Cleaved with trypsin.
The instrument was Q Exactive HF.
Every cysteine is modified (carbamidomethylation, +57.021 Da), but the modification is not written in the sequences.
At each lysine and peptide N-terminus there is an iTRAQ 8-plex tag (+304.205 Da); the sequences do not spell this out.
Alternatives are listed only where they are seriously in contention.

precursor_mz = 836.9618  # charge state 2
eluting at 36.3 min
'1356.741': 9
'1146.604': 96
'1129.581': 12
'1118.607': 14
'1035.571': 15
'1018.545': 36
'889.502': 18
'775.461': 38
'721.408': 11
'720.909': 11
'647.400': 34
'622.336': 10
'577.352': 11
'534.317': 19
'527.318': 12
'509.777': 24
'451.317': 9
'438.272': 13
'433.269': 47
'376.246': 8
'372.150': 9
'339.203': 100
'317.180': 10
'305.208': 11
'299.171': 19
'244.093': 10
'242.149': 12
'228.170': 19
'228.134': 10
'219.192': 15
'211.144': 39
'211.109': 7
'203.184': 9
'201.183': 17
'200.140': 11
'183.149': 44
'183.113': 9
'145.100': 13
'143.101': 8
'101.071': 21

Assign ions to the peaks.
{"y3": 317.180, "y5": 527.318, "b1": 433.269, "b2": 534.317, "b3": 647.400, "b4": 775.461, "b5": 889.502, "b6": 1018.545, "b7": 1146.604, "b9": 1356.741, "y3-H2O": 299.171, "b7-NH3": 1129.581, "a7": 1118.607, "int. QPL": 339.203, "int. QNE": 372.150, "int. PLQV": 438.272, "Imm-Q": 101.071}

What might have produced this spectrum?
QTLQNEQPLQVA
ID confidence: firm
Other possibilities: none

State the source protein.
26S proteasome regulatory subunit 7 (C7M84_002649, A0A3R7MC01), residues 92 to 103.

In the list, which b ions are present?
b1, b2, b3, b4, b5, b6, b7 and b9.

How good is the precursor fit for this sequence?
The m/z should be 836.9622 in theory, so the error is -0.5 ppm.